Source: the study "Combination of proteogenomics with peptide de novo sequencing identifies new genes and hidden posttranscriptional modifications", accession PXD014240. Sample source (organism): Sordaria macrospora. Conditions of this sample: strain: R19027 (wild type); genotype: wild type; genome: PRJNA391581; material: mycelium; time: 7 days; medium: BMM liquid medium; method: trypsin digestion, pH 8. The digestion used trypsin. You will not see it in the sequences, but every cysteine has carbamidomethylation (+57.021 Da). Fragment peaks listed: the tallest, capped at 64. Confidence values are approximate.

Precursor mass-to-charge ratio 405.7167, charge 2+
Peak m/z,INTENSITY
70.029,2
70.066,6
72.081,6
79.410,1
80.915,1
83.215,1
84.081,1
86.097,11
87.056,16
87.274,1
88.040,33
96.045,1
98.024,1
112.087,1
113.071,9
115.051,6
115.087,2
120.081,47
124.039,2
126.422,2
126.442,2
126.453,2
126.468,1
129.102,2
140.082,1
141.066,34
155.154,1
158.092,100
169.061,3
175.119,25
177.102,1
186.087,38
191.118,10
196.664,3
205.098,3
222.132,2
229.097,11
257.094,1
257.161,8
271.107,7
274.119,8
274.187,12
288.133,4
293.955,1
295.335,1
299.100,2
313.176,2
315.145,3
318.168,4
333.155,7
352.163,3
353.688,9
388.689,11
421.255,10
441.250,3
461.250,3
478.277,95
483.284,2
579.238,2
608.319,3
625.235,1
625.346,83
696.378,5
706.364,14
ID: NAFGFVR
Reliability: 99%
Modifications: none; Chemical formula: C38H55N11O9; Calculated mass: 809.4184 Da; Precursor error: +0.5 ppm; Explained intensity: 68%; Cleavages seen: 6 of 6; Protein match: Sulfonate biosynthesis enzyme (SMACR_09202, A0A8S9A5W9); Position in protein: 56-62; Order not fixed by the main ion series: none
Peak annotations:
175.119: y1
274.187: y2
421.255: y3
478.277: y4
625.346: y5
313.176: y5(2+)
696.378: y6
186.087: b2
333.155: b3
257.161: y2-NH3
461.250: y4-NH3
608.319: y5-NH3
169.061: b2-NH3
315.145: b3-H2O
87.056: a1
158.092: a2
177.102: int. FG-CO
205.098: int. FG
352.163: int. FGF
72.081: imm V
112.087: imm R-NH3
120.081: imm F